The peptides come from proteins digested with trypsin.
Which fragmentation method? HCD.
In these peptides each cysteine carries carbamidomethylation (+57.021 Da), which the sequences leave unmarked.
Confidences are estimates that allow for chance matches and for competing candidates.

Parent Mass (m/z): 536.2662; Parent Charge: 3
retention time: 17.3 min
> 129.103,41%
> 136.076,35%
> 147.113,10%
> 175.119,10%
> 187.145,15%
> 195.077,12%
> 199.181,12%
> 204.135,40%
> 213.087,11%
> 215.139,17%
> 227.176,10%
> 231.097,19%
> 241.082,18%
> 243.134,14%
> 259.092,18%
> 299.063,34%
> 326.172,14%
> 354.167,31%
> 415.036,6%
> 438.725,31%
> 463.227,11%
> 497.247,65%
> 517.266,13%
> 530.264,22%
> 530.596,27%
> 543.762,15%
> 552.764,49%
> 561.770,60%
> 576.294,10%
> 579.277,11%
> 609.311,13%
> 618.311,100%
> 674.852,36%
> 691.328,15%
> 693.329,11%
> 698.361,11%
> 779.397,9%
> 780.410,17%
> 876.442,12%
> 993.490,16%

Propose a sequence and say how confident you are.
EEILESSKDKEDGK [99%]

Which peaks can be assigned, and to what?
129.103 -> y1-H2O | 147.113 -> y1 | 199.181 -> IL-CO internal | 204.135 -> y2 | 215.139 -> EI-CO internal | 227.176 -> IL internal | 231.097 -> a2 | 241.082 -> b2-H2O | 243.134 -> EI internal | 259.092 -> b2 | 354.167 -> b3-H2O | 497.247 -> y9 2+ | 530.264 -> p-H2O 3+ | 530.596 -> p-NH3 3+ | 552.764 -> y10-H2O 2+ | 561.770 -> y10 2+ | 576.294 -> y5 | 609.311 -> y11-H2O 2+ | 618.311 -> y11 2+ | 674.852 -> y12 2+ | 691.328 -> y6 | 693.329 -> b12-H2O 2+ | 993.490 -> y9

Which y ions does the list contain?
y1, y2, y5, y6, y9, y10, y11 and y12.

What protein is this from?
Zinc finger protein 318 (ZNF318, Q5VUA4), residues 1298 to 1311.

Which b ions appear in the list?
b2.